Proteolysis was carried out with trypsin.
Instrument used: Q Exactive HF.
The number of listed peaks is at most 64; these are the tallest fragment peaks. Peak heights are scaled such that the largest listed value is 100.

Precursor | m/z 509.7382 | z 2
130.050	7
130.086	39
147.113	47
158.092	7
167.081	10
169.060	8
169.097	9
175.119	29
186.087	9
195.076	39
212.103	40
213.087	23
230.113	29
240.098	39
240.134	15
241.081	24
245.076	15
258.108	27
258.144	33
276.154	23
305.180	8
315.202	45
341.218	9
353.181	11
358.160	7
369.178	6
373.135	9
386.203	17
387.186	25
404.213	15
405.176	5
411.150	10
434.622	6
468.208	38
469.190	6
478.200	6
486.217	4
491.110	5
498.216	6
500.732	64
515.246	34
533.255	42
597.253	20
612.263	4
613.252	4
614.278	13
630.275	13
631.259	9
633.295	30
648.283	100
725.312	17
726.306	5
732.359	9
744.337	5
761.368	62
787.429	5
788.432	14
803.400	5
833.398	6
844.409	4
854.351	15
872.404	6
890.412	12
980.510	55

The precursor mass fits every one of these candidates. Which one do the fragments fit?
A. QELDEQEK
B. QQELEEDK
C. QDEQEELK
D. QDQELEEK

A: QELDEQEK.

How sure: 0.99
Peaks accounted for: y1-NH3 130.086, y1 147.113, a2 230.113, b2-H2O 240.098, b2-NH3 241.081, int DE 245.076, b2 258.108, y2-H2O 258.144, y2 276.154, b3-H2O 353.181, int ELD 358.160, int DEQ 373.135, y3-H2O 386.203, y3-NH3 387.186, y3 404.213, b4-H2O 468.208, b4-NH3 469.190, b4 486.217, precursor-H2O²⁺ 500.732, y4-H2O 515.246, y4 533.255, b5-H2O 597.253, y5-H2O 630.275, y5-NH3 631.259, y5 648.283, b6-H2O 725.312, y6-NH3 744.337, y6 761.368, b7-H2O 854.351, y7-H2O 872.404, y7 890.412